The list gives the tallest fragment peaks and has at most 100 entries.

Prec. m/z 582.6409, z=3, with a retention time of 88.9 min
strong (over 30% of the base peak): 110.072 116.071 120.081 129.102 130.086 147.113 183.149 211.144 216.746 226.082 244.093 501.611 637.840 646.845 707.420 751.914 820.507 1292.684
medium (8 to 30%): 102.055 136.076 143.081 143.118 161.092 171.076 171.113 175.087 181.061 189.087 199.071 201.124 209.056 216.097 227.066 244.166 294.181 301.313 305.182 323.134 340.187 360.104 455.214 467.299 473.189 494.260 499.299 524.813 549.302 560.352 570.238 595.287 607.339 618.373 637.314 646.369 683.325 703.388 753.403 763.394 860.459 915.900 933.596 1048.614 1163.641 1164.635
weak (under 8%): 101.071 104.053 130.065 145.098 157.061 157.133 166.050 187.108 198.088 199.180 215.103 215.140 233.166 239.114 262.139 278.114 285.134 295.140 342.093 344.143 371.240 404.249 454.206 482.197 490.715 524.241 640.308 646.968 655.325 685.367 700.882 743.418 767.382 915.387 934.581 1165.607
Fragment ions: 147.113 = y1; 305.182 = y3; 404.249 = y4; 560.352 = y5; 707.420 = y6; 820.507 = y7; 933.596 = y8; 467.299 = y8^2+; 1048.614 = y9; 524.813 = y9^2+; 1163.641 = y10; 1292.684 = y11; 646.845 = y11^2+; 703.388 = y12^2+; 751.914 = y13^2+; 501.611 = y13^3+; 244.093 = b2; 129.102 = y1-H2O; 130.086 = y1-NH3; 116.071 = y2-NH3^2+; 637.840 = y11-H2O^2+; 226.082 = b2-H2O; 227.066 = b2-NH3; 323.134 = b3-H2O; 102.055 = a1; 216.097 = a2; 183.149 = int PI-CO; 211.144 = int PI; 340.187 = int PIE; 342.093 = int EDD-H2O; 344.143 = int DDL; 360.104 = int EDD; 455.214 = int PIED; 473.189 = int IEDD; 570.238 = int PIEDD; 683.325 = int PIEDDL; 120.081 = Imm-F; 1164.635 = y10 isotope
Proposed peptides:
1. ENPIEDDLIFRVGTK | almost certain, 99%
Precursor error: +0.7 ppm
Intensity explained: 59%
From protein: Tripartite motif-containing protein 2 (Trim2, Q9ESN6)
Position in protein: 465-479
Species: Mus musculus
Observed mass: 1744.901 Da

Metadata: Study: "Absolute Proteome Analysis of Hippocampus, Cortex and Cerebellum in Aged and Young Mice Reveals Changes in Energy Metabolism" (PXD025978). The sample was sourced from Mus musculus. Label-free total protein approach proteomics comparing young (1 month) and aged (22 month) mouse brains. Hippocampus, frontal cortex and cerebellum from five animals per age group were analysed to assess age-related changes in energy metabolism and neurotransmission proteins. The digestion used trypsin. Mass spectrometer Q Exactive HF, fragmentation HCD.